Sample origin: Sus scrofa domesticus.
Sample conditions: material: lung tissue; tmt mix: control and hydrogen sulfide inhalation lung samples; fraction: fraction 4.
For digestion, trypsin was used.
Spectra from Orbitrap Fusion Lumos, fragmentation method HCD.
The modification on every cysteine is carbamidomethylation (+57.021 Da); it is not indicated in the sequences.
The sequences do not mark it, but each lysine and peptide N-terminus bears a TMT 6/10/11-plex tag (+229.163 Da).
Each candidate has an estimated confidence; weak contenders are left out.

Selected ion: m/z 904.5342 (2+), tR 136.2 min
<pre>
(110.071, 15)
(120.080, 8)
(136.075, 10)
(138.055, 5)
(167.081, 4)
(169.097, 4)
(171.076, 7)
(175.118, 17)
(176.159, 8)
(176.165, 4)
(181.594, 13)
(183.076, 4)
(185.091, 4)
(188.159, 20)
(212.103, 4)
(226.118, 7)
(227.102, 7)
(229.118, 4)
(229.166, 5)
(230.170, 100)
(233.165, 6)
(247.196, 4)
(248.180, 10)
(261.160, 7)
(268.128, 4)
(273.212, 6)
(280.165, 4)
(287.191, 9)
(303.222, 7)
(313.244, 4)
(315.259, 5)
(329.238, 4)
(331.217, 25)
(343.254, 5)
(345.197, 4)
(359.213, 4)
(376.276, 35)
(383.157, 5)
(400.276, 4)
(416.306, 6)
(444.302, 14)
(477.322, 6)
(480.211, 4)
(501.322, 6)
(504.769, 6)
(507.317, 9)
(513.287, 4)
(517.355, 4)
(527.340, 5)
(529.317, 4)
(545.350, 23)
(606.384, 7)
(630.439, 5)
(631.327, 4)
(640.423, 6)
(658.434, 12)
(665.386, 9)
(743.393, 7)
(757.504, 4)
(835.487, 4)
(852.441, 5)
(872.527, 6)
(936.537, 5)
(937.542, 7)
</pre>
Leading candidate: TLTIVDTGIGMTK
Probability: 0.50
Other possibilities: TLTLVDTGIGMTK, probability 0.50
The I/L forms fit the peaks equally well.
Interpreted peaks (best match): whole tag at 230.170, a1 at 303.222, b1 at 331.217, y1 at 376.276, a2 at 416.306, b2 at 444.302, y2 at 477.322, a3 at 517.355, b3-H2O at 527.340, b3 at 545.350, a4 at 630.439, b4-H2O at 640.423, b4 at 658.434, y4 at 665.386, b5 at 757.504, y6 at 835.487, b6 at 872.527, y7 at 936.537